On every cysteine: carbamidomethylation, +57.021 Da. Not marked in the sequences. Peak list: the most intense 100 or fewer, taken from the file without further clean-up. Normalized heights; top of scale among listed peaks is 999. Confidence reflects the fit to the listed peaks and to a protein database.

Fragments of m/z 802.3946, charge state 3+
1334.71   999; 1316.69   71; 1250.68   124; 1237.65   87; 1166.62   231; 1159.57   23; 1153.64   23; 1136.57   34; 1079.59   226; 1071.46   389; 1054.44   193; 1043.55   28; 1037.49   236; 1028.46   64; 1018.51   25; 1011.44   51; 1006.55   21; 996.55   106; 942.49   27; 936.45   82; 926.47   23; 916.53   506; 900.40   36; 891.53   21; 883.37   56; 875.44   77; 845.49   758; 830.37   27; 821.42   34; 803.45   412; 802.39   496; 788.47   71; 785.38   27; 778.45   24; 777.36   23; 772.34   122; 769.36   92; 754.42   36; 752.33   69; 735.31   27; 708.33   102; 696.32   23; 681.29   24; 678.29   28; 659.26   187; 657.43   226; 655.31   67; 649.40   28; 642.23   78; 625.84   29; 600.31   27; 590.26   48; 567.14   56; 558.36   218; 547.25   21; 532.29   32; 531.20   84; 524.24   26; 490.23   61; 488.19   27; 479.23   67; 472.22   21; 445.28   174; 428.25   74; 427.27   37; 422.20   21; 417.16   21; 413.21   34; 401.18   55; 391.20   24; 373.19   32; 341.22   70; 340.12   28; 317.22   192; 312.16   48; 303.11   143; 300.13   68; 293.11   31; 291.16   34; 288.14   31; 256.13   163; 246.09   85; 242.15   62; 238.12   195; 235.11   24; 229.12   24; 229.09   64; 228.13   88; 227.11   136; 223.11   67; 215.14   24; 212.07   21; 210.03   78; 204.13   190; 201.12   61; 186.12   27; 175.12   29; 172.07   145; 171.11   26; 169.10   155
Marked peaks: int. AP 169.10 | int. LG 171.11 | b2 172.07 | y2-H2O 186.12 | y2 204.13 | int. LN 228.13 | int. NN 229.09 | int. YA 235.11 | int. PAS-H2O 238.12 | int. QL 242.15 | int. MN 246.09 | int. PAS 256.13 | int. GMV 288.14 | int. NNA 300.13 | b3 303.11 | y3 317.22 | int. VLQ 341.22 | int. LNNA 413.21 | b4 417.16 | y4-H2O 427.27 | y4-NH3 428.25 | y4 445.28 | int. MNNQ 488.19 | int. PASYA 490.23 | b5 531.20 | int. PASYAG 547.25 | y5 558.36 | b6-NH3 642.23 | y6 657.43 | b6 659.26 | b7 772.34 | y7 788.47 | y8 845.49 | y9 916.53 | b10-NH3 1054.44 | b10 1071.46 | y10 1079.59 | y11 1166.62 | y13-H2O 1316.69 | y13 1334.71
Assignment: (carb)-GAMNNQLNNAPASYAGMVLQLGK, probability 0.90
Molecular formula: C101H165N31O33S2; Calculated monoisotopic mass: 2404.1627 Da; Error: -0.3 ppm; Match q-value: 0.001; From protein: Protein DD3-3 (NEMVEDRAFT_v1g237252, A7SGR6); Protein positions: 600-622; Species: Nematostella vectensis

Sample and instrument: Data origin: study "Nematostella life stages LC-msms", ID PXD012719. The sample originates from Nematostella vectensis. Peptides were produced with trypsin as the protease. Instrument of acquisition: Q Exactive. These are deconvoluted peaks, so an ion of higher charge, the precursor included, can appear at its 1+ m/z.